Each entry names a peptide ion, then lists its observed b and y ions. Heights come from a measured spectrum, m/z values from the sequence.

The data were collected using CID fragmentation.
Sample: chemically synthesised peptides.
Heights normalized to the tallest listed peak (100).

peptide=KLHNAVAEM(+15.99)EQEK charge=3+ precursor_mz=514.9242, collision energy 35
147.113=1% "y1",242.186=2% "b2",247.148=3% "b4++",267.132=1% "y4++",276.155=6% "y2",282.666=24% "b5++",
332.200=100% "b6++",340.650=6% "y5++",367.719=46% "b7++",379.245=8% "b3",404.214=6% "y3",405.171=9% "y6++",
432.240=35% "b8++",440.689=46% "y7++",490.224=11% "y8++",493.288=43% "b4",505.758=15% "b9++",525.742=1% "y9++",
533.257=13% "y4",564.325=25% "b5",570.279=9% "b10++",582.764=3% "y10++",634.309=12% "b11++",651.293=7% "y11++",
663.394=30% "b6",680.292=30% "y5",698.830=28% "b12++",707.835=9% "y12++",734.431=12% "b7",809.335=35% "y6",
863.473=6% "b8",880.372=90% "y7",979.440=8% "y8",1010.509=1% "b9",1050.477=1% "y9",1139.551=1% "b10",
1164.520=1% "y10"

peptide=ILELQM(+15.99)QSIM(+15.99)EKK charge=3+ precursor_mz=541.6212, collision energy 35
227.175=8% "b2",275.208=1% "y2",276.147=1% "y4++",332.689=1% "y5++",356.218=2% "b3",376.205=1% "y6++",
440.234=1% "y7++",469.302=1% "b4",513.752=2% "y8++",551.286=1% "y4",577.781=3% "y9++",597.361=1% "b5",
634.323=11% "y10++",664.370=1% "y5",698.844=100% "y11++",738.875=1% "b12++",744.396=1% "b6",751.402=1% "y6",
755.386=21% "y12++",872.455=1% "b7",959.487=1% "b8",1026.496=1% "y8",1072.571=1% "b9",1154.554=1% "y9",
1219.606=1% "b10",1348.649=1% "b11"

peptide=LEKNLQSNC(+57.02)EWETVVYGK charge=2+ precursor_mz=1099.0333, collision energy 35
367.198=41% "y3",371.229=3% "b3",466.266=52% "y4",485.272=13% "b4",544.264=1% "b9++",565.334=13% "y5",
598.356=20% "b5",666.382=30% "y6",726.414=26% "b6",736.330=3% "y12++",766.346=4% "b12++",795.425=24% "y7",
813.446=9% "b7",816.870=2% "b13++",866.404=4% "b14++",913.923=4% "y15++",915.938=7% "b15++",927.489=12% "b8",
977.970=100% "y16++",981.504=32% "y8",997.470=7% "b16++",1042.491=4% "y17++",1087.520=6% "b9",1110.547=6% "y9",
1216.563=19% "b10",1270.577=22% "y10",1384.620=26% "y11",1402.642=13% "b11",1471.652=84% "y12",1531.685=19% "b12",
1599.711=31% "y13",1632.732=6% "b13",1712.795=16% "y14",1731.801=30% "b14",1826.838=17% "y15",1830.869=31% "b15",
1954.933=1% "y16",1993.932=6% "b16"

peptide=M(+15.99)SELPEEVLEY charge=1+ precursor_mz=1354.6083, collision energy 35
424.208=1% "y3",477.201=3% "b4",523.276=1% "y4",574.254=1% "b5",652.319=2% "y5",703.297=4% "b6",
781.361=1% "y6",832.339=11% "b7",878.414=62% "y7",931.408=48% "b8",991.498=14% "y8",1044.492=43% "b9",
1120.541=2% "y9",1173.534=100% "b10",1207.573=1% "y10"

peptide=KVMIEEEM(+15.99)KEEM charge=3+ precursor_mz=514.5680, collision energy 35
150.058=8% "y1",180.109=1% "b3++",228.171=10% "b2",279.101=10% "y2",301.173=8% "b5++",342.141=32% "y5++",
359.211=42% "b3",365.694=22% "b6++",406.662=36% "y6++",408.144=11% "y3",430.215=72% "b7++",471.183=35% "y7++",
472.295=90% "b4",503.733=76% "b8++",535.704=24% "y8++",536.238=15% "y4",592.247=20% "y9++",601.338=73% "b5",
657.767=20% "y10++",683.274=100% "y5",707.301=89% "y11++",730.380=52% "b6",812.316=24% "y6",859.423=48% "b7",
941.359=8% "y7"

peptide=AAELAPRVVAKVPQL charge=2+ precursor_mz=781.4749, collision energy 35
260.160=1% "y2",272.124=1% "b3",355.203=1% "b7++",357.213=38% "y3",377.745=1% "y7++",385.208=1% "b4",
404.737=1% "b8++",454.272=1% "b9++",456.245=8% "b5",456.282=8% "y4",505.329=1% "y9++",553.298=1% "b6",
553.838=2% "b11++",553.856=2% "y10++",584.377=2% "y5",589.374=4% "y11++",603.372=7% "b12++",645.916=4% "y12++",
651.898=3% "b13++",655.414=2% "y6",709.399=1% "b7",710.438=2% "y13++",715.928=9% "b14++",808.468=1% "b8",
853.551=1% "y8",907.536=6% "b9",978.573=7% "b10",1009.652=1% "y9",1106.668=25% "b11",1106.704=25% "y10",
1177.742=6% "y11",1205.736=100% "b12",1290.826=1% "y12",1302.789=1% "b13",1419.868=1% "y13",1490.905=1% "y14"

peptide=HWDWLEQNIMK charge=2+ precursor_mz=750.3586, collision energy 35
278.153=10% "y2",317.173=1% "y5++",324.146=27% "b2",381.694=1% "y6++",391.237=3% "y3",438.236=1% "y7++",
439.172=11% "b3",498.222=1% "b7++",505.280=9% "y4",531.276=1% "y8++",555.244=5% "b8++",588.790=1% "y9++",
611.786=8% "b9++",625.252=12% "b4",633.339=15% "y5",677.306=5% "b10++",681.829=11% "y10++",738.336=21% "b5",
762.381=19% "y6",867.378=14% "b6",875.466=21% "y7",995.437=12% "b7",1061.545=43% "y8",1109.480=13% "b8",
1176.572=100% "y9",1222.564=19% "b9",1353.604=12% "b10",1362.651=34% "y10"